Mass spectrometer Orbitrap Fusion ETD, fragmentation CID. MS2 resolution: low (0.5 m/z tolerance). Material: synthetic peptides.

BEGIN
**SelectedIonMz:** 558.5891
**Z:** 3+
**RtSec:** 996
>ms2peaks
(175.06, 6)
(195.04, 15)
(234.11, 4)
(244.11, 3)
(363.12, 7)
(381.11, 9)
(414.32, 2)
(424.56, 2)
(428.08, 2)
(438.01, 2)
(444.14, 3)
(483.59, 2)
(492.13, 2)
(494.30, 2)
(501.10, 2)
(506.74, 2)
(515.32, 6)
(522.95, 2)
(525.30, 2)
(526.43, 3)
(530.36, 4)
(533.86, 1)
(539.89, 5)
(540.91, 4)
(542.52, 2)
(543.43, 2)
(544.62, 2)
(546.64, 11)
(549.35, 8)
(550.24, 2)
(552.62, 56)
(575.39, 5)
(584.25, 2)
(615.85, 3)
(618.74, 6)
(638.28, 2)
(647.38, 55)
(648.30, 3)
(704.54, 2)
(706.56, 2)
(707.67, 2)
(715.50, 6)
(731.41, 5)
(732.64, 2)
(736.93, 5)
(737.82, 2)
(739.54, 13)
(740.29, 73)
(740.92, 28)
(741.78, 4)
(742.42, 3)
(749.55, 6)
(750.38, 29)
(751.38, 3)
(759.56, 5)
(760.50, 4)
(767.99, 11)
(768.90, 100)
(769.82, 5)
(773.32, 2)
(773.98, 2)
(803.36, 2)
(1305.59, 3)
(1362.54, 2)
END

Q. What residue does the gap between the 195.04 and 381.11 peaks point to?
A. The gap equals 186.07 and corresponds to tryptophan (W), which has a residue mass of 186.08.

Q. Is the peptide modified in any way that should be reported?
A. Negative.

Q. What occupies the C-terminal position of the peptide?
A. Arginine, R.

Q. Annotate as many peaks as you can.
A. [(175.06, "y1+"), (195.04, "b2+"), (363.12, "b3-H2O+"), (381.11, "b3+"), (438.01, "b4+"), (444.14, "y4+"), (546.64, "y10++"), (552.62, "prec-H2O+++"), (575.39, "y11++"), (615.85, "b12++"), (618.74, "y12++"), (638.28, "y13-H2O++"), (647.38, "y13++"), (731.41, "y14-H2O++"), (740.29, "y14++"), (750.38, "b15++"), (768.90, "y15++")]

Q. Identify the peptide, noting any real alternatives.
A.
1. HGWGSGSNAGYRGPDR (firm, 99%)

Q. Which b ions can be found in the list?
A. b2, b3, b4, b12 and b15.

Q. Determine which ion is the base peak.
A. Ion: y15++. m/z: 768.90. Corresponds to the last 15 residues (GWGSGSNAGYRGPDR), charge 2+.